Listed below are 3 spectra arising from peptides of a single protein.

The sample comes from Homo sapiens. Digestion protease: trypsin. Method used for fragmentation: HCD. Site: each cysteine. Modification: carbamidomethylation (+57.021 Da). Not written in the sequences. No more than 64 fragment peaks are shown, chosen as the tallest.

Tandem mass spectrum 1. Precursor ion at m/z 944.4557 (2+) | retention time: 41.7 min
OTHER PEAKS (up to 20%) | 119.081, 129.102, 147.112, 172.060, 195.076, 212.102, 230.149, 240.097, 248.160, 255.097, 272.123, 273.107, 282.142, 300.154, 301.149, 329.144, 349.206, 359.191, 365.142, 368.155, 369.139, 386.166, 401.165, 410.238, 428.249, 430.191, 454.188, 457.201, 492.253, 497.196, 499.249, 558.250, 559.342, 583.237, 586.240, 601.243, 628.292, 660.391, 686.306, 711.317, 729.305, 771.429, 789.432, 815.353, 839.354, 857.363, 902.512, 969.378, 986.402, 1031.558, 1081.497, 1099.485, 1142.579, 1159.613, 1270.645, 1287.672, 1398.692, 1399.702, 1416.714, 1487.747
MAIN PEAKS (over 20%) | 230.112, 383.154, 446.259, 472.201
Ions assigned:
- 129.102: y1-H2O
- 147.112: y1
- 172.060: b1
- 212.102: internal TQ-H2O
- 230.112: internal TQ
- 230.149: y2-H2O
- 248.160: y2
- 255.097: b2-H2O
- 273.107: b2
- 282.142: internal PTT-H2O
- 300.154: internal PTT
- 301.149: internal TQA
- 329.144: internal QAE
- 349.206: y3
- 368.155: internal EQQ-H2O
- 383.154: b3-H2O
- 386.166: internal EQQ
- 401.165: b3
- 428.249: y4-H2O
- 430.191: internal TQAE
- 446.259: y4
- 454.188: b4-H2O
- 457.201: internal QAEQ
- 472.201: b4
- 499.249: internal QQEL
- 559.342: y5
- 583.237: b5-H2O
- 601.243: b5
- 660.391: y6
- 729.305: b6
- 789.432: y7
- 839.354: b7-H2O
- 857.363: b7
- 902.512: y8
- 969.378: b8-NH3
- 986.402: b8
- 1031.558: y9
- 1099.485: b9
- 1142.579: y10-NH3
- 1159.613: y10
- 1270.645: y11-NH3
- 1287.672: y11
- 1398.692: y12-H2O
- 1399.702: y12-H2O M+1
- 1416.714: y12
- 1487.747: y13
Peptide: [+42.0106]-ETQAEQQELETLPTTK (confidence 99%)

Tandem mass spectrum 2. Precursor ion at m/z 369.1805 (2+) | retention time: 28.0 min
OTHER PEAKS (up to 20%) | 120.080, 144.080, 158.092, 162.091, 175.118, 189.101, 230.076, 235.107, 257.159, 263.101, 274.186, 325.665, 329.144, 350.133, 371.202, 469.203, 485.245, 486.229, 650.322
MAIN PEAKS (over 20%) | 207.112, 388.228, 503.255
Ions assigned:
- 120.080: immonium F
- 158.092: y1-NH3
- 175.118: y1
- 207.112: a2
- 230.076: internal DN
- 235.107: b2
- 257.159: y2-NH3
- 263.101: internal FD
- 274.186: y2
- 325.665: y5^2+
- 329.144: internal DNV
- 350.133: b3
- 371.202: y3-NH3
- 388.228: y3
- 485.245: y4-H2O
- 486.229: y4-NH3
- 503.255: y4
- 650.322: y5
Peptide: SFDNVR (confidence 99%)

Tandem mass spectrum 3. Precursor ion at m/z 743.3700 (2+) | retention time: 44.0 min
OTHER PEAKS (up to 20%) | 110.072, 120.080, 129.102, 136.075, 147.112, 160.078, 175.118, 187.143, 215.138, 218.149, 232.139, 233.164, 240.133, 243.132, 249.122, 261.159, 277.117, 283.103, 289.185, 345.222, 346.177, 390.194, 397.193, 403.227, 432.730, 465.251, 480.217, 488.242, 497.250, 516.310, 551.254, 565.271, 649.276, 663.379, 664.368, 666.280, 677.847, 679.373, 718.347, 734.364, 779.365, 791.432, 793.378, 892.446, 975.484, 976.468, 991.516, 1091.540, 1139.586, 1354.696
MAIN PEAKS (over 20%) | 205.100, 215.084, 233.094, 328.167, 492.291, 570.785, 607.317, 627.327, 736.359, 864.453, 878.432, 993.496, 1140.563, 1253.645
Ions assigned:
- 120.080: immonium F
- 175.118: y1
- 187.143: internal TI-CO
- 205.100: a2
- 215.084: b2-H2O
- 215.138: internal TI
- 232.139: y2
- 233.094: b2
- 233.164: internal IF-CO
- 249.122: internal FE-CO
- 261.159: internal IF
- 277.117: internal FE
- 328.167: b3-H2O
- 345.222: y3
- 346.177: b3
- 432.730: y7^2+
- 488.242: y8-H2O^2+
- 492.291: y4
- 497.250: y8^2+
- 570.785: y9^2+
- 607.317: y5
- 627.327: y10^2+
- 677.847: y11^2+
- 718.347: y6-H2O
- 734.364: p-H2O^2+
- 736.359: y6
- 864.453: y7
- 975.484: y8-H2O
- 976.468: y8-NH3
- 993.496: y8
- 1140.563: y9
- 1253.645: y10
- 1354.696: y11
Peptide: MTIFEKEN[+0.9840]FIGR (confidence 99%)

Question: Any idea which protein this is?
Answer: Beta-crystallin A3 (CRYBA1, P05813).

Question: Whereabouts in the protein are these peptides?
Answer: ETQAEQQELETLPTTK (2-17), SFDNVR (59-64), MTIFEKENFIGR (126-137).

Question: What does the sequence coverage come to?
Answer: Coverage by residue: 34 of 215 (16%).